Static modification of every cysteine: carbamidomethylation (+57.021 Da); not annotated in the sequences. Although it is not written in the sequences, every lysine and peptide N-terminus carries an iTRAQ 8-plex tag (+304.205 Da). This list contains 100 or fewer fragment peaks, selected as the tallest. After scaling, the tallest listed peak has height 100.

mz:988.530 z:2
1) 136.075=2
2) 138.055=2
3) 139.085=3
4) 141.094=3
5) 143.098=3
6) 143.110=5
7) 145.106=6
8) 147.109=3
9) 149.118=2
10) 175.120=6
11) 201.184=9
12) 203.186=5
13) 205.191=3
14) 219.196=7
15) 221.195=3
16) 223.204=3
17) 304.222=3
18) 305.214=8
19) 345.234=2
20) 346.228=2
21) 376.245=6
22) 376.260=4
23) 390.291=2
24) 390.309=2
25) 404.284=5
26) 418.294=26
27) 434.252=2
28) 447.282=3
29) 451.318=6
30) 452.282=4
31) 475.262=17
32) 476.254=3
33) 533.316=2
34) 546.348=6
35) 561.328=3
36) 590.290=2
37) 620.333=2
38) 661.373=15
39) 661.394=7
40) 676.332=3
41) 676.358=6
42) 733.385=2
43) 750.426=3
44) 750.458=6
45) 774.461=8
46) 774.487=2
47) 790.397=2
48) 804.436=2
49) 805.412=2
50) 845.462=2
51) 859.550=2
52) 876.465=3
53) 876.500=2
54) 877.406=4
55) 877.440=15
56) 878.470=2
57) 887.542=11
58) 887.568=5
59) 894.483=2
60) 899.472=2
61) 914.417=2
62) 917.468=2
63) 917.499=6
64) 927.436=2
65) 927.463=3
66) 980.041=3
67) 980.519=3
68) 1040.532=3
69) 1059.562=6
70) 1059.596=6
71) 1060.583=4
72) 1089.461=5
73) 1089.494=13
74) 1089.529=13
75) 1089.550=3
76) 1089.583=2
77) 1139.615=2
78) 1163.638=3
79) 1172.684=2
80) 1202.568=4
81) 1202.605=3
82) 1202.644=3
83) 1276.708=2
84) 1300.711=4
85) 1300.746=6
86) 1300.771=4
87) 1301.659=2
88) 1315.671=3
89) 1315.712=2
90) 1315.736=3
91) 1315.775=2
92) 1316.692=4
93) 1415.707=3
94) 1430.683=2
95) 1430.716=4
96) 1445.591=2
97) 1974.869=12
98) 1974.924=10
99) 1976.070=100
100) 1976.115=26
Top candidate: IQDLLPDSSIDAQTR - confident
Mods: only the fixed ones
Elemental formula: C77[13C]7H142N23[15N]O30
Theoretical neutral mass: 1975.0529 Da
Share of listed intensity explained: 26%
Backbone bonds with an ion: 10 of 14
Organism: Felis catus
Residues whose order the peaks leave open: P6-D7, S9-I10, A12-T14
Ions assigned:
ion	m/z
y1	175.120
y4	475.262
y5	590.290
y7	790.397
y8	877.440
y10	1089.529
y11	1202.605
y12	1315.671
y13	1430.716
b1	418.294
b2	546.348
b3	661.373
b4	774.461
b5	887.542
a1	390.309
a5	859.550
tag ion	305.214

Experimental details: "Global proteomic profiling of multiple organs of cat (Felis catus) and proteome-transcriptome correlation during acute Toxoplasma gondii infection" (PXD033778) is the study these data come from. The sample comes from Felis catus. Sample details: time: 7 days post-infection. The protease used was trypsin. MS instrument: TripleTOF 5600.